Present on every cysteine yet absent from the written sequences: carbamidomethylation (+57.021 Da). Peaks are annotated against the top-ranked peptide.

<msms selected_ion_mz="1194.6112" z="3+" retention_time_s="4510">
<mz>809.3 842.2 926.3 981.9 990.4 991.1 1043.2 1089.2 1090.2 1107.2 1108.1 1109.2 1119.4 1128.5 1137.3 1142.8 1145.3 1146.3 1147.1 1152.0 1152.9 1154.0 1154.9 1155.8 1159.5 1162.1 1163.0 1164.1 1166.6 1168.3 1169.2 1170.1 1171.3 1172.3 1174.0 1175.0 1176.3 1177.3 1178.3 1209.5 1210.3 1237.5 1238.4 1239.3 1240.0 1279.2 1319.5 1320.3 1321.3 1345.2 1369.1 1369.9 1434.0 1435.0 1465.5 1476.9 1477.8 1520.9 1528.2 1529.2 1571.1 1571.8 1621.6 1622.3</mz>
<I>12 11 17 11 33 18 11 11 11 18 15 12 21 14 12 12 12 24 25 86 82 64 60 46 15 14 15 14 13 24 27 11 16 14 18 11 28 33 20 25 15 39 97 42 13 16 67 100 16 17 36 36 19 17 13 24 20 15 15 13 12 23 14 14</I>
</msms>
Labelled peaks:
m/z 1520.9: y13+
m/z 990.4: y17++
m/z 1152.0: y20++ +PLI
m/z 1238.4: y22++ +GD
m/z 1319.5: y23++ +Y
m/z 1369.1: y24++ +V
m/z 1434.0: y25++ +E
m/z 1528.2: y27++ +TS
Sequences that fit:
#1 ILLTSTSEVYGDPLIHPQPETYW(+15.99)GNVNPIGVR: long shot, 20%
#2 ILLTSTSEVYGDPLIHPQPETYWGNVNP(+15.99)IGVR: long shot, 5%
These differ only in where the modification sits.
Precursor neutral mass: 3580.812 Da

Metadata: The protein sample was treated with trypsin for digestion. The peptide ions were fragmented by CID. Fragments were measured at unit resolution, so match them within 0.5 m/z.